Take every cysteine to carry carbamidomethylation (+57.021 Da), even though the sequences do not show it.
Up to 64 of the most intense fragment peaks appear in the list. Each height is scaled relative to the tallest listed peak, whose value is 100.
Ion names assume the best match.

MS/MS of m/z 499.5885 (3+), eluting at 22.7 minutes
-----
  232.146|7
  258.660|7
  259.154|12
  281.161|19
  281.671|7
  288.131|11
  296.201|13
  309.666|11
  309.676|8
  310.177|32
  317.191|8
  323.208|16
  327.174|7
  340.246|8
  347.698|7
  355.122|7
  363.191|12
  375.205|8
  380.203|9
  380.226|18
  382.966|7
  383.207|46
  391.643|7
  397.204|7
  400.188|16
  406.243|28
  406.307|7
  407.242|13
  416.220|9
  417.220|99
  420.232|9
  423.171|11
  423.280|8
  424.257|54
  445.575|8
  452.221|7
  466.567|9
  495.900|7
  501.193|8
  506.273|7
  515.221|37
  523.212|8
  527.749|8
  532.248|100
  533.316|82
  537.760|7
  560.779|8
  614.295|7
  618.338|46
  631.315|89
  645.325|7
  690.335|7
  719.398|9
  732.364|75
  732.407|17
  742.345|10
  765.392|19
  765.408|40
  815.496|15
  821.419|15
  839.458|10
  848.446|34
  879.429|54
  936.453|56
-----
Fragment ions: {"b5^2": 281.161, "b6^2": 309.676, "b3-H2O": 323.208, "b7^2": 383.207, "y4-NH3": 400.188, "b4-H2O": 406.243, "y4": 417.220, "b4": 424.257, "y5-NH3": 515.221, "y5": 532.248, "b11-NH3^2": 560.779, "y6-NH3": 614.295, "b6": 618.338, "y6": 631.315, "y7": 732.364, "b7": 765.408, "b8-H2O": 848.446, "y8": 879.429, "y9": 936.453}
Top candidate: QVLT(-h2o)HGFTVDGQGR
ID confidence: highly likely, 85%
Also possible: n/a
Modified residues: dehydration on T4
Elemental formula: C65H101N21O20
Mass error: -6.3 ppm
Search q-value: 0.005
Protein's organism: Escherichia coli
Neutral mass: 1495.744 Da

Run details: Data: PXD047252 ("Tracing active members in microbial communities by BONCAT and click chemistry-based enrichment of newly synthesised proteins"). Species listed for the study: Saccharomyces cerevisiae and Escherichia coli str. K-12 substr. W3110. Sample conditions: extract: newly synthesised protein eluate (amino acid-blocked streptavidin beads). The sample was digested using trypsin. Instrument = Bruker Daltonics timsTOF series.